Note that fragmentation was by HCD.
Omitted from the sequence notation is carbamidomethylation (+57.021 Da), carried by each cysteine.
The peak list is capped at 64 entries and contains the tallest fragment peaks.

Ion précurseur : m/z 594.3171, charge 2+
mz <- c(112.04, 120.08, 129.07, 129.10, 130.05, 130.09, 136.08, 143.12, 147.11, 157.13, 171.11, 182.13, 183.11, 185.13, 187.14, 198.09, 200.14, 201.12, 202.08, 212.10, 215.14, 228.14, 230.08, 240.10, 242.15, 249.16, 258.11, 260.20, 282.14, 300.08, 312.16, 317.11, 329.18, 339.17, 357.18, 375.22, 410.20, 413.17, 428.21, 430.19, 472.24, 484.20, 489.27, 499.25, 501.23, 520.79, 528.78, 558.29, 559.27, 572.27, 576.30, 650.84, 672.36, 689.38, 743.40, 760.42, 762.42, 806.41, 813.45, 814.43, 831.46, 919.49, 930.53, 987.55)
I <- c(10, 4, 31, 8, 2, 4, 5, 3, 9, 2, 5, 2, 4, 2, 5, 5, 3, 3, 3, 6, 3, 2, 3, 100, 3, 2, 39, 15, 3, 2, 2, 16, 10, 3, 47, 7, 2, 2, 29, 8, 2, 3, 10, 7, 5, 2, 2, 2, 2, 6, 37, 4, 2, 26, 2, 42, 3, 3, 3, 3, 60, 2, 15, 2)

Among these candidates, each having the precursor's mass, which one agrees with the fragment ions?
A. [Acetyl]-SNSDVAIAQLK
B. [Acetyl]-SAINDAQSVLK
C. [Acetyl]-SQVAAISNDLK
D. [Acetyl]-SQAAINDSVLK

[Acetyl]-SQVAAISNDLK, listed as C. Compare the matched b and y ions: 3 for A, 6 for B, 14 for C and 5 for D.

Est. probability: 99%
Assignments: 129.10 [y1-H2O+] | 130.05 [b1+] | 130.09 [y1-NH3+] | 143.12 [internal-VA-CO] | 147.11 [y1+] | 157.13 [internal-AI-CO] | 171.11 [internal-VA] | 183.11 [internal-IS-H2O] | 185.13 [internal-AI] | 200.14 [internal-QV-CO] | 201.12 [internal-IS] | 202.08 [internal-SN] | 228.14 [internal-QV] | 230.08 [internal-ND] | 240.10 [b2-H2O+] | 242.15 [internal-VAA] | 258.11 [b2+] | 260.20 [y2+] | 317.11 [internal-SND] | 329.18 [a3+] | 339.17 [b3-H2O+] | 357.18 [b3+] | 375.22 [y3+] | 410.20 [b4-H2O+] | 428.21 [b4+] | 430.19 [internal-ISND] | 472.24 [y4-NH3+] | 489.27 [y4+] | 499.25 [b5+] | 520.79 [y10-H2O++] | 558.29 [y5-H2O+] | 559.27 [y5-NH3+] | 576.30 [y5+] | 672.36 [y6-NH3+] | 689.38 [y6+] | 760.42 [y7+] | 813.45 [y8-H2O+] | 814.43 [y8-NH3+] | 831.46 [y8+] | 930.53 [y9+]